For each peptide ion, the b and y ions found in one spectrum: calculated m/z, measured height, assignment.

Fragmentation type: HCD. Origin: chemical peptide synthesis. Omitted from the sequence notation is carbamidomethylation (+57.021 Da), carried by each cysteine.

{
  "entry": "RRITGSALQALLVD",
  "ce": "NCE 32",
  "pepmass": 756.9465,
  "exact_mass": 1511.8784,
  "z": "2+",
  "ms2": {"233.11": [8, "y2"], "346.20": [1, "y3"], "428.26": [5, "b8++"], "492.29": [25, "b9++"], "527.81": [54, "b10++"], "584.36": [97, "b5"], "640.89": [100, "b12++"], "690.43": [57, "b13++"], "742.43": [3, "b7"], "855.52": [4, "b8"], "983.57": [2, "b9"], "1054.61": [4, "b10"], "1167.70": [4, "b11"], "1280.78": [2, "b12"]}
}

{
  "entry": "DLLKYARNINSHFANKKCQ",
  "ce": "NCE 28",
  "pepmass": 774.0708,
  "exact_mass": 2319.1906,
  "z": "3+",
  "ms2": {"147.08": [100, "y1"], "229.12": [44, "b2"], "307.11": [50, "y2"], "342.20": [10, "b3"], "435.20": [17, "y3"], "448.23": [4, "y7++"], "516.76": [12, "y8++"], "560.27": [13, "y9++"], "563.30": [8, "y4"], "633.36": [6, "b5"], "644.85": [6, "b11++"], "677.34": [12, "y5"], "713.38": [31, "b12++"], "748.38": [23, "y6"], "786.92": [21, "b13++"], "822.44": [15, "b14++"], "844.43": [21, "y14++"], "879.46": [10, "b15++"], "895.45": [31, "y7"], "925.96": [46, "y15++"], "943.51": [21, "b16++"], "990.01": [44, "y16++"], "1007.55": [37, "b17++"], "1046.55": [17, "y17++"], "1087.57": [13, "b18++"]}
}

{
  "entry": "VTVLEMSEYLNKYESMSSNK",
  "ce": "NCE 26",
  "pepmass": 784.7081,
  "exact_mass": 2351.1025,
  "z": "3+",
  "ms2": {"147.11": [2, "y1"], "201.12": [45, "b2"], "261.16": [4, "y2"], "300.19": [11, "b3"], "348.19": [3, "y3"], "413.28": [9, "b4"], "435.22": [8, "y4"], "537.25": [3, "y9++"], "542.32": [5, "b5"], "566.26": [2, "y5"], "594.27": [5, "y10++"], "650.81": [7, "y11++"], "653.29": [13, "y6"], "673.36": [2, "b6"], "732.35": [8, "y12++"], "760.39": [2, "b7"], "782.33": [9, "y7"], "796.87": [10, "y13++"], "840.38": [33, "y14++"], "889.43": [2, "b8"], "905.90": [47, "y15++"], "945.40": [12, "y8"], "970.42": [92, "y16++"], "1026.97": [100, "y17++"], "1073.49": [2, "y9"], "1076.50": [80, "y18++"], "1127.02": [26, "y19++"], "1165.58": [2, "b10"], "1187.54": [5, "y10"], "1300.62": [3, "y11"], "1463.68": [2, "y12"]}
}

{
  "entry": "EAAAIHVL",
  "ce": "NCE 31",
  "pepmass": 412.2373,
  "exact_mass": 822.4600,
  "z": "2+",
  "ms2": {"132.10": [9, "y1"], "201.09": [17, "b2"], "231.17": [10, "y2"], "272.12": [3, "b3"], "276.68": [7, "y5++"], "297.16": [11, "b6++"], "312.20": [5, "y6++"], "343.16": [2, "b4"], "368.23": [100, "y3"], "481.31": [51, "y4"], "552.35": [53, "y5"], "593.30": [1, "b6"], "623.39": [32, "y6"], "694.42": [4, "y7"]}
}

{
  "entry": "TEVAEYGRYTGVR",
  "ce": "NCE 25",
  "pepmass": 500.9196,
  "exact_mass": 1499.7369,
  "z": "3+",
  "ms2": {"231.10": [25, "b2"], "330.17": [3, "b3"], "404.72": [1, "y7++"], "486.26": [6, "y8++"], "550.78": [10, "y9++"], "586.30": [44, "y10++"], "635.83": [100, "y11++"], "700.35": [9, "y12++"]}
}

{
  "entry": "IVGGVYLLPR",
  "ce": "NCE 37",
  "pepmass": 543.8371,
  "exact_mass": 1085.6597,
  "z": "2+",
  "ms2": {"175.12": [3, "y1"], "213.16": [12, "b2"], "270.18": [2, "b3"], "272.17": [11, "y2"], "327.20": [5, "b4"], "385.26": [7, "y3"], "498.34": [9, "y4"], "661.40": [24, "y5"], "760.47": [4, "y6"], "817.49": [7, "y7"], "874.51": [100, "y8"], "973.58": [16, "y9"]}
}

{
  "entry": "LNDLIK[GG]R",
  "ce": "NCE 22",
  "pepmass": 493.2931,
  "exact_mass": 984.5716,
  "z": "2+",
  "ms2": {"175.12": [14, "y1"], "228.13": [45, "b2"], "343.16": [43, "b3"], "379.73": [3, "y5++"], "417.26": [40, "y2"], "436.75": [30, "y6++"], "456.25": [22, "b4"], "530.34": [60, "y3"], "569.33": [9, "b5"], "643.42": [31, "y4"], "758.45": [100, "y5"], "811.47": [8, "b6"], "872.49": [30, "y6"]}
}

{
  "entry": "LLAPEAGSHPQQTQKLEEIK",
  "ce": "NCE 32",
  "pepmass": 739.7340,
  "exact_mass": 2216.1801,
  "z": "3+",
  "ms2": {"147.11": [4, "y1"], "227.18": [73, "b2"], "260.20": [10, "y2"], "298.21": [15, "b3"], "389.24": [4, "y3"], "518.28": [4, "y4"], "631.37": [4, "y5"], "671.37": [20, "y11++"], "739.40": [28, "b8"], "739.90": [16, "y12++"], "759.46": [3, "y6"], "783.42": [3, "y13++"], "811.93": [15, "y14++"], "847.45": [33, "y15++"], "911.97": [20, "y16++"], "960.49": [100, "y17++"], "988.57": [3, "y8"], "996.01": [50, "y18++"], "1052.56": [6, "y19++"], "1116.63": [2, "y9"], "1341.74": [14, "y11"]}
}

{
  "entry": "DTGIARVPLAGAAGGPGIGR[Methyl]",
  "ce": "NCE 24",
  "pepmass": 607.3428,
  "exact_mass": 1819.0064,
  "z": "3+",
  "ms2": {"217.08": [5, "b2"], "246.16": [5, "y2"], "257.16": [17, "y5++"], "274.10": [4, "b3"], "285.67": [8, "y6++"], "314.18": [3, "y7++"], "349.70": [12, "y8++"], "385.22": [5, "y9++"], "387.19": [5, "b4"], "405.73": [4, "b8++"], "413.73": [7, "y10++"], "416.26": [3, "y4"], "449.25": [4, "y11++"], "462.27": [4, "b9++"], "497.79": [12, "b10++"], "513.31": [34, "y5"], "526.30": [49, "b11++"], "554.32": [6, "y13++"], "561.82": [84, "b12++"], "570.34": [32, "y6"], "597.34": [35, "b13++"], "614.33": [3, "b6"], "625.85": [19, "b14++"], "627.36": [100, "y7"], "654.36": [11, "b15++"], "681.90": [4, "y15++"], "698.39": [39, "y8"], "713.39": [12, "b7"], "717.42": [23, "y16++"], "731.39": [2, "b17++"], "769.43": [5, "y9"], "773.96": [3, "y17++"], "787.94": [1, "b18++"], "802.47": [21, "y18++"], "826.45": [13, "y10"], "897.49": [4, "y11"], "923.53": [10, "b9"], "994.57": [14, "b10"], "1010.57": [2, "y12"], "1051.59": [12, "b11"], "1122.63": [13, "b12"], "1193.66": [2, "b13"], "1250.69": [2, "b14"], "1307.71": [5, "b15"]}
}

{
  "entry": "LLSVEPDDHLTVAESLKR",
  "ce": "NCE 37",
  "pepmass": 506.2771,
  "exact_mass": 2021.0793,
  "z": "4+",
  "ms2": {"175.12": [56, "y1"], "227.18": [44, "b2"], "252.17": [7, "y4++"], "303.21": [13, "y2"], "314.21": [4, "b3"], "352.21": [11, "y6++"], "401.74": [4, "y7++"], "416.30": [9, "y3"], "423.57": [4, "y11+++"], "494.26": [19, "y13+++"], "503.33": [37, "y4"], "577.34": [24, "y10++"], "632.37": [36, "y5"], "634.85": [15, "y11++"], "692.36": [12, "y12++"], "703.41": [68, "y6"], "740.89": [93, "y13++"], "802.48": [42, "y7"], "805.41": [13, "y14++"], "903.53": [100, "y8"], "1016.61": [49, "y9"], "1153.67": [10, "y10"], "1383.72": [5, "y12"]}
}